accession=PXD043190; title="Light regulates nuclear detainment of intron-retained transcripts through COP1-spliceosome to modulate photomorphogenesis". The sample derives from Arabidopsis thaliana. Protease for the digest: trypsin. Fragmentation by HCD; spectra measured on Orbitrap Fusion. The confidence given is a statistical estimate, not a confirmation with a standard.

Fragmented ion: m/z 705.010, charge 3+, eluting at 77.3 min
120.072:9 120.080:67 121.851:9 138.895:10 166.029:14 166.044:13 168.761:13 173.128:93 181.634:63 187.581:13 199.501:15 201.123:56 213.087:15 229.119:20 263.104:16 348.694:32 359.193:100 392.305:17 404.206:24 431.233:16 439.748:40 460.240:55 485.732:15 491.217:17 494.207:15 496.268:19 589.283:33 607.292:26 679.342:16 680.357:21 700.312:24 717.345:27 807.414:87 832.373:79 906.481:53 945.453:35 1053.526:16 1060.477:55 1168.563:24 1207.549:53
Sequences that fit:
1. SLLNHNQVFDLDQETPDK 0.99
PTMs: none
Monoisotopic mass: 2112.0124 Da
Bond coverage: 11 of 17
Stretches of unproven order: S1-L2, L3-N6, P16-K18
Fragment assignments: y3 (359.193), y4 (460.240), y5 (589.283), y6 (717.345), y7 (832.373), y8 (945.453), y9 (1060.477), y10 (1207.549), b2 (201.123), b6 (679.342), b7 (807.414), b7++ (404.206), b8 (906.481), b10 (1168.563), y6-NH3 (700.312), a2 (173.128), int(PD) (213.087), int(DL) (229.119), int(FD) (263.104), int(FDLD) (491.217), imm F (120.080)